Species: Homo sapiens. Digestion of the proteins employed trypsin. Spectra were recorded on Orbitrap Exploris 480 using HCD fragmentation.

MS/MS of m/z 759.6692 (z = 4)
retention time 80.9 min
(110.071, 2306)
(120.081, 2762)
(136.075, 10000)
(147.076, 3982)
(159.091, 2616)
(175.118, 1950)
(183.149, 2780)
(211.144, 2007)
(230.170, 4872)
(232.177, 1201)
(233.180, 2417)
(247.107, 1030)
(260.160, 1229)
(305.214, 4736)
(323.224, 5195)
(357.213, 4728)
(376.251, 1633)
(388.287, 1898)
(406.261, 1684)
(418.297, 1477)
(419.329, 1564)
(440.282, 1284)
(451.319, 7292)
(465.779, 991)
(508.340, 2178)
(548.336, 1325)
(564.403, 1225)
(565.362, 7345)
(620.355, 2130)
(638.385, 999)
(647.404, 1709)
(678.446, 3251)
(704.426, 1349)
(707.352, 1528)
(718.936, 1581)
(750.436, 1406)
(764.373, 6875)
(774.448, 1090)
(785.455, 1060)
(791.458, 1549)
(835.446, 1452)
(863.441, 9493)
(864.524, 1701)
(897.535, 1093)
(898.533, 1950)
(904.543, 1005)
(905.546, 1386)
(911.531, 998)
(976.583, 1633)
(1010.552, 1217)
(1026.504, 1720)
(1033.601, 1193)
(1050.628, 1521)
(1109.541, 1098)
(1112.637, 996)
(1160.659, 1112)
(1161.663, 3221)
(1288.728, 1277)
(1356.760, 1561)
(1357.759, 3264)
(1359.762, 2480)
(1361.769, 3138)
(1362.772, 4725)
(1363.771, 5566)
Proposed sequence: [TMTpro]-TEGDGVYTLNNE[Methyl]K[TMTpro]QWINK[TMTpro] (85%)
Calculated mass: 3034.6545 Da | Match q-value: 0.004 | Protein: Haptoglobin (HP, P00738) | Location: 119-136 | Protein's organism: Homo sapiens | Residues whose order the peaks leave open: E2-D4, T8-Q14
Peak identities: {"y1+": 451.319, "y2+": 565.362, "y3+": 678.446, "y4+": 864.524, "b1+": 406.261, "b4+": 707.352, "b5+": 764.373, "b6+": 863.441, "b7+": 1026.504, "y2-NH3+": 548.336, "y6-NH3++": 704.426, "b8-H2O+": 1109.541, "a6+": 835.446, "Y immonium": 136.075, "W immonium": 159.091, "intact tag": 305.214}